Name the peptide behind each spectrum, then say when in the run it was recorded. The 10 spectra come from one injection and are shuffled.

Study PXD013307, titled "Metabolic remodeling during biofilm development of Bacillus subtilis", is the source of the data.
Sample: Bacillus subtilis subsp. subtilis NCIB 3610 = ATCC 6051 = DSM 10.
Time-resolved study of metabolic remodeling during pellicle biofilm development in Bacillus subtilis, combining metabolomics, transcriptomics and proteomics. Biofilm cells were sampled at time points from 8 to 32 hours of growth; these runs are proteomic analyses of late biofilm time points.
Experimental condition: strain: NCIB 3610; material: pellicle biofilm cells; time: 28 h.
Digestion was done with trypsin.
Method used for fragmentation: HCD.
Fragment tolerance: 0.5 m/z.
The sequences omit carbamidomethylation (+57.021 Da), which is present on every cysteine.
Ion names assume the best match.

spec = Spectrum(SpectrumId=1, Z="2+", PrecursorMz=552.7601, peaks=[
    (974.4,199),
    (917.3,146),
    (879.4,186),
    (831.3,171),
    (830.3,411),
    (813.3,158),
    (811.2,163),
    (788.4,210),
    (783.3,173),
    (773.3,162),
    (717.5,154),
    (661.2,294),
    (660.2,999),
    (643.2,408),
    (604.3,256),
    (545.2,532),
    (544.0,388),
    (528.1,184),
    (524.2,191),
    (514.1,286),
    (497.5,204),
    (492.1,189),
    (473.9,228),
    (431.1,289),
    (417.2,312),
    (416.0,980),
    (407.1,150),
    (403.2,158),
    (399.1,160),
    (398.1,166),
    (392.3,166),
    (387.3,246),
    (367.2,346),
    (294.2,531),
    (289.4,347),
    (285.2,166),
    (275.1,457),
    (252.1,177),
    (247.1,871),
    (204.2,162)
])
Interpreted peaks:
247.1  a2
275.1  b2
294.2  y2
387.3  y6(2+)
416.0  y7(2+)
431.1  y3
497.5  y8(2+)
528.1  y4-NH3
544.0  parent-H2O(2+)
545.2  y4
660.2  y5
661.2  y5 iso1
773.3  y6
811.2  b7
813.3  y7-NH3
830.3  y7
831.3  y7 iso1
Possible identities:
#1 [Gln->pyro-Glu]-QYGLDNHFK, probability 0.99
tR = 31.9 min

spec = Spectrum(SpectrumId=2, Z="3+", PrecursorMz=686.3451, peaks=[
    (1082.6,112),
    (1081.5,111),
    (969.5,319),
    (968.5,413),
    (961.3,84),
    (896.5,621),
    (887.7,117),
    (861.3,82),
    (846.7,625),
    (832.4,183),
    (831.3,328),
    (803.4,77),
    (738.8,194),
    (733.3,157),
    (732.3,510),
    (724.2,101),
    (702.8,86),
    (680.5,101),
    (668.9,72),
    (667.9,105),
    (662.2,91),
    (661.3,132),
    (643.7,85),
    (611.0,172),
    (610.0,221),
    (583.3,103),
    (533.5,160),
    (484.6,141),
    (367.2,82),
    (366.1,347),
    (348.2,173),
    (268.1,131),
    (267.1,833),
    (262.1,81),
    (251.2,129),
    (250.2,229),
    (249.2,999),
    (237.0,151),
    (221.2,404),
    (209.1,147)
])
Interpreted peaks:
262.1  y2
267.1  b2 or y5(2+)
348.2  b3-H2O
366.1  b3
367.2  b3 iso1
484.6  y9(2+)
610.0  y11(2+)
661.3  y6
680.5  parent-H2O(3+)
702.8  y13(2+)
724.2  b7
732.3  y7
733.3  y7 iso1
738.8  y14(2+)
803.4  y15(2+)
831.3  y8
832.4  y8 iso1
846.7  y16(2+)
896.5  y17(2+)
968.5  y9
969.5  y9 iso1
1081.5  y10
Possible identities:
#1 EHVSEAADHLHVAQSAISR, probability 0.99
tR = 25.8 min

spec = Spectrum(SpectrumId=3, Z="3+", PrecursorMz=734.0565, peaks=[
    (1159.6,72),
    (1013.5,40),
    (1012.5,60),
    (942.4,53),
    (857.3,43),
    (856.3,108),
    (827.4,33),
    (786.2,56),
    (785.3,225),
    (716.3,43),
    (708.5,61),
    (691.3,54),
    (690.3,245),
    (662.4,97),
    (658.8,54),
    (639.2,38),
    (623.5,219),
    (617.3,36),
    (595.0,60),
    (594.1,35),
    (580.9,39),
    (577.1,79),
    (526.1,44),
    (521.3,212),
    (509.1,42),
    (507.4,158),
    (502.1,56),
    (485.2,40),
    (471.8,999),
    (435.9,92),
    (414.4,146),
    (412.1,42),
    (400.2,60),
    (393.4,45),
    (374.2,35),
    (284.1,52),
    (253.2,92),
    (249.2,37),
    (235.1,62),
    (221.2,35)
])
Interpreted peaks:
374.2  y3
393.4  y7(2+)
414.4  b7(2+)
471.8  b8(2+)
485.2  y4-NH3
502.1  y4
521.3  b9(2+)
577.1  b5
617.3  y5
623.5  b11(2+)
662.4  a6
690.3  b6
691.3  b6 iso1
708.5  b13(2+)
785.3  y7
786.2  y7 iso1
827.4  b7
856.3  y8
857.3  y8 iso1
942.4  b8
1012.5  y10
1159.6  y11
Possible identities:
#1 SRYGLIHDVFGVAPADQNIK, probability 0.99
tR = 42.6 min

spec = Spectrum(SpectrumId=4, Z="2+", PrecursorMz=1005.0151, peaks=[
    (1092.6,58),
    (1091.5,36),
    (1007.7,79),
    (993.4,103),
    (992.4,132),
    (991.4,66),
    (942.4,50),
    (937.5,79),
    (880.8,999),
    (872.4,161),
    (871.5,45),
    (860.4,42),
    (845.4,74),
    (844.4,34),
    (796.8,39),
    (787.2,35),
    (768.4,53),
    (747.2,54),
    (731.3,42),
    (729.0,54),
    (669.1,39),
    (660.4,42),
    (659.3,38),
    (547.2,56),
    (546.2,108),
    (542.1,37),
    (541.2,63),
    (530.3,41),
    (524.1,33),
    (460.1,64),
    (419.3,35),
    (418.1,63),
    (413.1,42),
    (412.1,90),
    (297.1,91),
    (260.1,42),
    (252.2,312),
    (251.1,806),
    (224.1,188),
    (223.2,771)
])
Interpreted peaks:
223.2  a2
251.1  b2
418.1  y3
530.3  b5-NH3
546.2  y4
547.2  b5
659.3  y5
844.4  y7
991.4  y8
Possible identities:
#1 HLPAQDEQVFNAIKNER, probability 0.99
tR = 34.4 min

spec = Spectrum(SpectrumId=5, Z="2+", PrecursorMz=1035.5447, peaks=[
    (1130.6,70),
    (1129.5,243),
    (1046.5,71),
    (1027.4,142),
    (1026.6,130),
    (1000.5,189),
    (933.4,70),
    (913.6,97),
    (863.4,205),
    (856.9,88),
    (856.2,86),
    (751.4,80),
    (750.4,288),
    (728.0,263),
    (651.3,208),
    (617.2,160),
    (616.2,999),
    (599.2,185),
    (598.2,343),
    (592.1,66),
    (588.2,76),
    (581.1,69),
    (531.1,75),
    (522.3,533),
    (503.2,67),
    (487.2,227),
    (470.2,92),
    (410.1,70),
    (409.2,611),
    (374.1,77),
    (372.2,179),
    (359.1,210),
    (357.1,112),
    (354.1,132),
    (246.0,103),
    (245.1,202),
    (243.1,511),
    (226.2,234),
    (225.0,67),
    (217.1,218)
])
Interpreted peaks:
217.1  a2
245.1  b2
359.1  b3
409.2  y3
410.1  y3 iso1
470.2  b4-NH3
487.2  b4
522.3  y4
588.2  a5
598.2  b5-H2O
616.2  b5
617.2  b5 iso1
651.3  y5
728.0  y12(2+)
750.4  y6
751.4  y6 iso1
856.9  y14(2+)
863.4  y7
913.6  y15(2+)
1000.5  y8
1026.6  parent-H2O(2+)
1027.4  parent-NH3(2+)
1129.5  y9
1130.6  y9 iso1
Possible identities:
#1 LMNKEPVEEHIVELPHR, probability 0.99
tR = 31.7 min

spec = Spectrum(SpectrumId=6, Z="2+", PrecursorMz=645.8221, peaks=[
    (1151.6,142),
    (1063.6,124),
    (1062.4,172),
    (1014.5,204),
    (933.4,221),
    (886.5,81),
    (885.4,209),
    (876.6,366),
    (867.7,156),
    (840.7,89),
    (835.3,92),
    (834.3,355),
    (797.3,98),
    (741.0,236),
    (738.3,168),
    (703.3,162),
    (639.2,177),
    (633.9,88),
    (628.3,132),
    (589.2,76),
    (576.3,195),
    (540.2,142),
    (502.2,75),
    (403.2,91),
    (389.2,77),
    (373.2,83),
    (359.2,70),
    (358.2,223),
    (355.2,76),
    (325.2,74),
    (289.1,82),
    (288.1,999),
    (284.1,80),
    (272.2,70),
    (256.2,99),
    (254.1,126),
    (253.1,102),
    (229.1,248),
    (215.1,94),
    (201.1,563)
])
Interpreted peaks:
201.1  a2
229.1  b2
272.2  y2-H2O
358.2  b3
359.2  b3 iso1
389.2  y3
502.2  y4
589.2  y5
703.3  y6
834.3  y7
835.3  y7 iso1
885.4  b8-NH3
886.5  b8-NH3 iso1
933.4  y8
1062.4  y9
Possible identities:
#1 DIEVMNSLVDR, probability 0.99
tR = 43.2 min

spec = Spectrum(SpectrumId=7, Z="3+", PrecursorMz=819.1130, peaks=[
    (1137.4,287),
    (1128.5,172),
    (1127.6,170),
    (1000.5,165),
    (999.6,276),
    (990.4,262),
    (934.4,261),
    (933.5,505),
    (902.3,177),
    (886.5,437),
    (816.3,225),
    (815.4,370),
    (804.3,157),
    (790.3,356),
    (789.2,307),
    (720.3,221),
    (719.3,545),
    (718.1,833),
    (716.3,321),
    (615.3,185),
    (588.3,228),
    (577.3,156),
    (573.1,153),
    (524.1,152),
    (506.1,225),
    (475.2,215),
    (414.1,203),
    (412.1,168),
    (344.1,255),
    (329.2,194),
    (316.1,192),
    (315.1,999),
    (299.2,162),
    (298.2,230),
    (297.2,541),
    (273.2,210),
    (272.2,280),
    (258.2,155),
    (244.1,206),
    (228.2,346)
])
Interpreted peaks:
228.2  b2
329.2  y3-NH3
475.2  y4
577.3  b5
588.3  y5
615.3  b11(2+)
716.3  y6
804.3  b7
815.4  y7
816.3  y7 iso1
886.5  y8
933.5  b8
934.4  b8 iso1
999.6  y9
1000.5  y9 iso1
1127.6  y10
Possible identities:
#1 KVGYENLEPAQVQLAVQIEQAK, probability 0.99
tR = 45.8 min

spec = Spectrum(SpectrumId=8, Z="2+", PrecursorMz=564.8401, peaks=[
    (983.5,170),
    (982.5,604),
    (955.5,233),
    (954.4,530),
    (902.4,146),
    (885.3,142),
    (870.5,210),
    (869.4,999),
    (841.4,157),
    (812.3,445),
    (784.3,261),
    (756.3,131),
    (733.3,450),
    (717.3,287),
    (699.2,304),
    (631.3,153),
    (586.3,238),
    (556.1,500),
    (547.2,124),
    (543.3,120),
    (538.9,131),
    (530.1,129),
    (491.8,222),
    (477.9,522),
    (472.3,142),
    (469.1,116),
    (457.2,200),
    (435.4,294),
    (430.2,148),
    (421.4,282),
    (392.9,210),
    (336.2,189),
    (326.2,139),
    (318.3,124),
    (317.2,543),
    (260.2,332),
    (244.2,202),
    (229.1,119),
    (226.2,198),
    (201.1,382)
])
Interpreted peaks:
260.2  y2
317.2  y3
430.2  y4
435.4  b8(2+)
457.2  b4
472.3  y8(2+)
491.8  b9(2+)
543.3  y5
556.1  parent-H2O(2+)
586.3  b5
699.2  b6
812.3  b7
841.4  a8
869.4  b8
870.5  b8 iso1
982.5  b9
983.5  b9 iso1
Possible identities:
#1 GKRDELLGLK, probability 0.99
tR = 25.7 min

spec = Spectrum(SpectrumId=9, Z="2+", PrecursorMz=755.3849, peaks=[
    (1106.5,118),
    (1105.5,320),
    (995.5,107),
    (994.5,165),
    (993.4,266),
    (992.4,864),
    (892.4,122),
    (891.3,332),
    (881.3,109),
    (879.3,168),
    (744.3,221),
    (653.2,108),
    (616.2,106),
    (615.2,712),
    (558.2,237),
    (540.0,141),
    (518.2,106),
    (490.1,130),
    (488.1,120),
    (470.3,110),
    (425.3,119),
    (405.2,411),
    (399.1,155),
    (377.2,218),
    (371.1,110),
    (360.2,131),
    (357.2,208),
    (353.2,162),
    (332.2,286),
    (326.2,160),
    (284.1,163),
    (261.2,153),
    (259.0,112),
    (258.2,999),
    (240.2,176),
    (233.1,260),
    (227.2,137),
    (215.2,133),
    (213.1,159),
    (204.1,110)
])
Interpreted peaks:
204.1  y2
240.2  b3-H2O
258.2  b3
332.2  y4
377.2  a4
405.2  b4
490.1  a5
518.2  b5
558.2  y6
615.2  y7
616.2  y7 iso1
744.3  y8
891.3  y9
892.4  y9 iso1
992.4  y10
993.4  y10 iso1
1105.5  y11
1106.5  y11 iso1
Possible identities:
#1 SGLFITFEGPEGAGK, probability 0.99
tR = 49.6 min

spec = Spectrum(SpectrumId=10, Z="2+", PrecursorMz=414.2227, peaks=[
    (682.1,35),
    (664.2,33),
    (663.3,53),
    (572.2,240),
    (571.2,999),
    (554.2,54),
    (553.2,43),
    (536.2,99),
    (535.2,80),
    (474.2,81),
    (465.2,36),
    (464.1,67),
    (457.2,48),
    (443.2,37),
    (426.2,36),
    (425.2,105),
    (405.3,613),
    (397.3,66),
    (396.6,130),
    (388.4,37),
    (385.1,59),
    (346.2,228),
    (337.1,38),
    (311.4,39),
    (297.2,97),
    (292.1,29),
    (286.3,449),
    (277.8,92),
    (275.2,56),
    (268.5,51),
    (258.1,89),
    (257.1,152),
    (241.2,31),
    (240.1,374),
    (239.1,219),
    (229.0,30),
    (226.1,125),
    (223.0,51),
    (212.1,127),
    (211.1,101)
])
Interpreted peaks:
229.0  a2
239.1  b2-H2O
240.1  b2-NH3
257.1  b2
275.2  y2
286.3  y5(2+)
337.1  b3-NH3
346.2  y3
405.3  parent-H2O(2+)
457.2  y4-NH3
464.1  b4-H2O
474.2  y4
535.2  b5-H2O
536.2  b5-NH3
553.2  b5
554.2  y5-NH3
571.2  y5
572.2  y5 iso1
663.3  b6-H2O
Possible identities:
#1 QQPQAQK, probability 0.99
tR = 13.6 min